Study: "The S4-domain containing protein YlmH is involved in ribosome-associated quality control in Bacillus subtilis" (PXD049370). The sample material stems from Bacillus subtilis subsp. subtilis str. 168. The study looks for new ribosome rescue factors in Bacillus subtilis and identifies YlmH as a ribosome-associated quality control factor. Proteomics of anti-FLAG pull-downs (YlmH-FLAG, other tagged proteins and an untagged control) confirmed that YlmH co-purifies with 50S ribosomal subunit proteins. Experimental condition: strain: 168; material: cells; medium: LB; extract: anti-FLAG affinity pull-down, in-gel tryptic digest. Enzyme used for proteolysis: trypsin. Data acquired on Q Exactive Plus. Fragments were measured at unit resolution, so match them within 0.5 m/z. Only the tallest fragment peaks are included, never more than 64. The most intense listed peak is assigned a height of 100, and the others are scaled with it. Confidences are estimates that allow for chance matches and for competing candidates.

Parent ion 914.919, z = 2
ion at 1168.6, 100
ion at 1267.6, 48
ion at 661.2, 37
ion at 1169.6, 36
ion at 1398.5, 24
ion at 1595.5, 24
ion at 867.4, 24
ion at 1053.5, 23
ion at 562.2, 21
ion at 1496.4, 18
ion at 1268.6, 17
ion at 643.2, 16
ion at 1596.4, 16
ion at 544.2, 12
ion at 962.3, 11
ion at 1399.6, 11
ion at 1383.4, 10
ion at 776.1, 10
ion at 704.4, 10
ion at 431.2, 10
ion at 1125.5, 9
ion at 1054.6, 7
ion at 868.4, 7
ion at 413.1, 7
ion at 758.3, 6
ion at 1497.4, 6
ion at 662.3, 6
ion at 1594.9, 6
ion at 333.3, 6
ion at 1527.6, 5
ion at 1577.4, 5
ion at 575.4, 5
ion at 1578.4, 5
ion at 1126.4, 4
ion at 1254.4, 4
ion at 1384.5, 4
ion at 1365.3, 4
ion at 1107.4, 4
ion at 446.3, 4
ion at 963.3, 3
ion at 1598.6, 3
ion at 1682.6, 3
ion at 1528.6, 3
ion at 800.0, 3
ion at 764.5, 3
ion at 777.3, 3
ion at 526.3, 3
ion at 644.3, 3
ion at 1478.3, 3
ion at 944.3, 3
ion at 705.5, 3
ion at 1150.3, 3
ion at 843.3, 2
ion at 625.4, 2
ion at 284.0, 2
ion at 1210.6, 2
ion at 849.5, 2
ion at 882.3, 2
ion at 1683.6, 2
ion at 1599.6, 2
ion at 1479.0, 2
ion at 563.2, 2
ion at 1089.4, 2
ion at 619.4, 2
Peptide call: [Acetyl]-TSAEMVDWYEELVSK (confidence 80%)
Observed mass: 1827.823 Da
Peak labels: 284.0: b3-H2O; 333.3: y3; 413.1: b4-H2O; 431.2: b4; 446.3: y4; 544.2: b5-H2O; 562.2: b5; 563.2: b5 isotope; 575.4: y5; 643.2: b6-H2O; 644.3: b6-H2O isotope; 661.2: b6; 662.3: b6 isotope; 704.4: y6; 705.5: y6 isotope; 758.3: b7-H2O; 764.5: y12++; 776.1: b7; 777.3: b7 isotope; 800.0: y13++; 843.3: y14++; 849.5: y7-H2O; 867.4: y7; 868.4: y7 isotope; 944.3: b8-H2O; 962.3: b8; 963.3: b8 isotope; 1053.5: y8; 1054.6: y8 isotope; 1107.4: b9-H2O; 1125.5: b9; 1126.4: b9 isotope; 1168.6: y9; 1169.6: y9 isotope; 1254.4: b10; 1267.6: y10; 1268.6: y10 isotope; 1383.4: b11; 1384.5: b11 isotope; 1398.5: y11; 1399.6: y11 isotope; 1496.4: b12; 1497.4: b12 isotope; 1527.6: y12; 1528.6: y12 isotope; 1595.5: b13; 1596.4: b13 isotope; 1598.6: y13; 1599.6: y13 isotope; 1682.6: b14; 1683.6: b14 isotope